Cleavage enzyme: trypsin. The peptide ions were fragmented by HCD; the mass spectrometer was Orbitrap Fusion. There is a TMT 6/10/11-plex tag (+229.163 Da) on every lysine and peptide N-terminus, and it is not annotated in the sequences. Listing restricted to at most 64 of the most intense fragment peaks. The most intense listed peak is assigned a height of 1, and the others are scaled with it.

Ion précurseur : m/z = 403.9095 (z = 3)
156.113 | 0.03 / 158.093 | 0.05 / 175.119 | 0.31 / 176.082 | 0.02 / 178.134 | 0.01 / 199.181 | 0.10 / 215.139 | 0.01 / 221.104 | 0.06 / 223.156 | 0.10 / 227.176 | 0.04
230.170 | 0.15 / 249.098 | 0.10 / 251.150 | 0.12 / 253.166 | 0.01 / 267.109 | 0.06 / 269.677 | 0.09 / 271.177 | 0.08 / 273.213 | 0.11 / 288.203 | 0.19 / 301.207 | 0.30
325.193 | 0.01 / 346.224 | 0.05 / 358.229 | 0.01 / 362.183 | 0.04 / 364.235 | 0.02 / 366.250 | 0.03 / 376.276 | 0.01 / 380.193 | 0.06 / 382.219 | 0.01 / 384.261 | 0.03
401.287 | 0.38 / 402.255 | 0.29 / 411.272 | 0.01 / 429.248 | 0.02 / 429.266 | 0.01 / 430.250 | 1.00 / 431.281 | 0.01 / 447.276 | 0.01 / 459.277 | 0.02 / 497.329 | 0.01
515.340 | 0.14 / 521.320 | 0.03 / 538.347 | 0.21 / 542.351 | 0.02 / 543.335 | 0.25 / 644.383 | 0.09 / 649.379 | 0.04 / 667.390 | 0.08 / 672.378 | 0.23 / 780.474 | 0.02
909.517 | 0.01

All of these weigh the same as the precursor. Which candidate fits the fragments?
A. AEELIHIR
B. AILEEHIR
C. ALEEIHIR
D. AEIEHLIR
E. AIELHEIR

D, peptide AEIEHLIR. The b and y ions that match come to 9 for A, 4 for B, 9 for C, 12 for D and 6 for E.

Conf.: confident, 99%
Marked peaks: y1-NH3 (158.093), y1 (175.119), internal LI-CO (199.181), internal HL-CO (223.156), internal LI (227.176), cleaved tag (230.170), internal EH-H2O (249.098), internal HL (251.150), internal EH (267.109), y4^2 (269.677), y2-NH3 (271.177), a1 (273.213), y2 (288.203), b1 (301.207), y5-H2O^2 (325.193), internal IEH-H2O (362.183), internal HLI (364.235), internal IEH (380.193), y3-NH3 (384.261), y3 (401.287), a2 (402.255), b2 (430.250), a3 (515.340), y4-NH3 (521.320), y4 (538.347), b3 (543.335), a4 (644.383), y5-H2O (649.379), y5 (667.390), b4 (672.378), y6 (780.474), y7 (909.517)